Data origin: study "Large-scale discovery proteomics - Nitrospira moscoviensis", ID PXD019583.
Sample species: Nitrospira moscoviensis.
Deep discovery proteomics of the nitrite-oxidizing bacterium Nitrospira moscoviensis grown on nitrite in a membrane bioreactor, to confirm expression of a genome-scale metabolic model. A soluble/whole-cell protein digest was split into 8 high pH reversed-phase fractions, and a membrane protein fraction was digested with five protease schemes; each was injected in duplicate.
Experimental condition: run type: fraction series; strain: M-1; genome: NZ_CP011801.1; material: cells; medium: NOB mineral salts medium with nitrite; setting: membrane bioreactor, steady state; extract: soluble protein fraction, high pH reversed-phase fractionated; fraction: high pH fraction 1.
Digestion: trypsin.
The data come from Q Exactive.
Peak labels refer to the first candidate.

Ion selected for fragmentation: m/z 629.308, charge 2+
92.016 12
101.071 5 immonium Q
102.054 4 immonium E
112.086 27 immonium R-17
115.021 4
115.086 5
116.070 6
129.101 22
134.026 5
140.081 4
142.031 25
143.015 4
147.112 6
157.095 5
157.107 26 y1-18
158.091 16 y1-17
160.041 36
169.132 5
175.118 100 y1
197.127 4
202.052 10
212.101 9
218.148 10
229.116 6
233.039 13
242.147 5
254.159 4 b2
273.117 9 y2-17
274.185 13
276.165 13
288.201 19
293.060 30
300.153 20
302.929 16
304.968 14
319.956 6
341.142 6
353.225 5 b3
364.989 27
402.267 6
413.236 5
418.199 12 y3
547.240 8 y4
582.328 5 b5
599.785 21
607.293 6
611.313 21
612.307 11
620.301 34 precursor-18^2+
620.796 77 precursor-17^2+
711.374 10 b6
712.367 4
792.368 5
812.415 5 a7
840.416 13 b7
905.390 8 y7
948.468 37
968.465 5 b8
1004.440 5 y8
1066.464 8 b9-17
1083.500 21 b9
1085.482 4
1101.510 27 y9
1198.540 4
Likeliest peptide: RPVTQEEQDR (0.99)
Modifications: none
Formula: C50H84N18O20
Calculated monoisotopic mass: 1256.6109 Da
Matched intensity: 47%
Protein match: Uncharacterized protein (NITMOv2_1173, A0A0K2G9R6)
Protein positions: 267-276
Order not fixed by the main ion series: T4-Q5